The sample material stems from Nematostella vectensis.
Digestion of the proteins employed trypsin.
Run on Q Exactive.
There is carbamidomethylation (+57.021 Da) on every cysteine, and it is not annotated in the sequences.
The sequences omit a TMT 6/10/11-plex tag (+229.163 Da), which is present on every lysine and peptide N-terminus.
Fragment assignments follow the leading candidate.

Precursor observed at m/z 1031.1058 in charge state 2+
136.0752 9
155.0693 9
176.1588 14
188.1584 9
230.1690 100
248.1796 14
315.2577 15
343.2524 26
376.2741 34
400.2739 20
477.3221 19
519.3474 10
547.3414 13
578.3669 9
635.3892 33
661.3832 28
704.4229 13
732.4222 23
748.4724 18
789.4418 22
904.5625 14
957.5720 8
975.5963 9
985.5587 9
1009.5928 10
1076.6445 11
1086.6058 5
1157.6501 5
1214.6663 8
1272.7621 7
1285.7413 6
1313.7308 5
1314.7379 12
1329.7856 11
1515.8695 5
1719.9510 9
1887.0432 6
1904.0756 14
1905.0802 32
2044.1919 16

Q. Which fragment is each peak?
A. 230.1690 = whole tag; 315.2577 = a1; 343.2524 = b1; 376.2741 = y1; 400.2739 = b2; 477.3221 = y2; 519.3474 = a3; 547.3414 = b3; 578.3669 = y3; 635.3892 = y4; 661.3832 = b4; 704.4229 = a5; 732.4222 = b5; 748.4724 = y5; 789.4418 = b6; 904.5625 = y7; 957.5720 = a8; 975.5963 = y8; 985.5587 = b8; 1076.6445 = y9; 1086.6058 = b9; 1157.6501 = b10; 1214.6663 = b11; 1272.7621 = y11; 1285.7413 = a12; 1313.7308 = b12; 1329.7856 = y12

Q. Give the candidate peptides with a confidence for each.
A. IGFNAGPVTAGVIGTTK - 99%

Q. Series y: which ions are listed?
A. y1, y2, y3, y4, y5, y7, y8, y9, y11 and y12.

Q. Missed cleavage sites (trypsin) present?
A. Missed cleavages: none.

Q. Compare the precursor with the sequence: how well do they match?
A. Since the calculated m/z is 1031.1091, the error works out to -3.2 ppm.

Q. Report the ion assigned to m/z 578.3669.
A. The ion observed at m/z 578.3669 is y3. It represents the last 3 residues (TTK), charge 1+.